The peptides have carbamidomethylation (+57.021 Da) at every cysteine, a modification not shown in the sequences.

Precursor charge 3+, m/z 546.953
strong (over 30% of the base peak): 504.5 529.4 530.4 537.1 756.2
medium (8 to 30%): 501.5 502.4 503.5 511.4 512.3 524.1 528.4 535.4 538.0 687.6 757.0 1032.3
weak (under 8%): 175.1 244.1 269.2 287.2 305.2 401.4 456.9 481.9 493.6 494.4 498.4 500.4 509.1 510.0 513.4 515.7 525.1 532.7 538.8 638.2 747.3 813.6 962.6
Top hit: KHVKPTNEDSEGGIK
Estimated probability: 0.95
Mods: none | Molecular formula: C69H115N21O25 | Intensity explained: 36% | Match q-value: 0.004 | Protein match: Large ribosomal subunit protein uL24 (rplX, Q6MSN6) | Observed mass: 1637.837 Da
Peak assignments: 504.5 y14+++, 638.2 y12++, 687.6 y13++, 756.2 y14++

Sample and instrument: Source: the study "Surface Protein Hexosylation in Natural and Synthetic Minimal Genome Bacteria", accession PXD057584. The study's record names Mycoplasmoides genitalium G37 and Mycoplasma mycoides subsp. capri str. GM12. Conditions of this sample: strain: JCVI-Syn3A; material: membrane-enriched cell fraction; genotype: synthetic minimal genome; medium: SP4 medium with 3 mg/mL maltose; time: stationary phase; extract: trypsin/Lys-C digest, C18 cleanup. Digestion was done with trypsin. Run on LTQ Orbitrap Velos Pro. Expect fragment mass errors of up to 0.5 m/z.